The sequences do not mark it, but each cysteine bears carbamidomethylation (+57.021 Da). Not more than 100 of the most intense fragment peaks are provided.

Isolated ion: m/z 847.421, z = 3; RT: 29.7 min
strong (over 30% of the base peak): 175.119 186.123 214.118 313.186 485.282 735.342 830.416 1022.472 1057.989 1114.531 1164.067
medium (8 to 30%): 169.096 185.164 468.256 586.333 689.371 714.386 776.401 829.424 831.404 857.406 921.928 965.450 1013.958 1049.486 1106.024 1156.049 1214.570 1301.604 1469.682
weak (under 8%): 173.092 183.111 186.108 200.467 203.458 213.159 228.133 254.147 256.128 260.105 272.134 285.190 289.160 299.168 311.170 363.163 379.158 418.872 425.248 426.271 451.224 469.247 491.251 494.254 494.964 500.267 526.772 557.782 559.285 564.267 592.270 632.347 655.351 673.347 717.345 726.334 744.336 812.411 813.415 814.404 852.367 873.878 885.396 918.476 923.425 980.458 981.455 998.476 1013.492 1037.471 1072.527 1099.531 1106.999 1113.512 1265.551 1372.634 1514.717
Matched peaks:
y1 +R: 175.119
y5: 655.351
y9^2: 557.782
y15^2: 857.406
y16^2 +E: 921.928
y17^2 +S: 965.450
y18^2 +N: 1022.472
y19^2 +A: 1057.989
y20^2 +I: 1114.531
y21^2 +V: 1164.067
b2 +NV: 214.118
b3 +V: 313.186
b4 +I: 426.271
y18-NH3^2: 1013.958
y19-NH3^2: 1049.486
y20-NH3^2: 1106.024
a2: 186.123
a3: 285.190
internal-VI-CO: 185.164
internal-VI: 213.159
internal-VQ: 228.133
internal-DR: 272.134
internal-IAN: 299.168
Best hit: NVVIANSEGVQEADRSSEGFYIR
Estimated probability: 0.90
Other candidates: none found
PTMs: none
Theoretical neutral mass: 2539.2303 Da
Bonds covered: 10 of 22
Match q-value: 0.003
Order not shown by the fragments: N1-V2, G9-D14, R15-E18, G19-I22

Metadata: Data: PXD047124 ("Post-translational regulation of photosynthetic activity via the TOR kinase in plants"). Sample organism: Nicotiana benthamiana. Recorded for this sample: material: leaf; treatment: AZD-8055 (TOR inhibitor); dose: 10 µM. The enzyme used for digestion was trypsin. The measurements used Q Exactive as the mass spectrometer and HCD for fragmentation.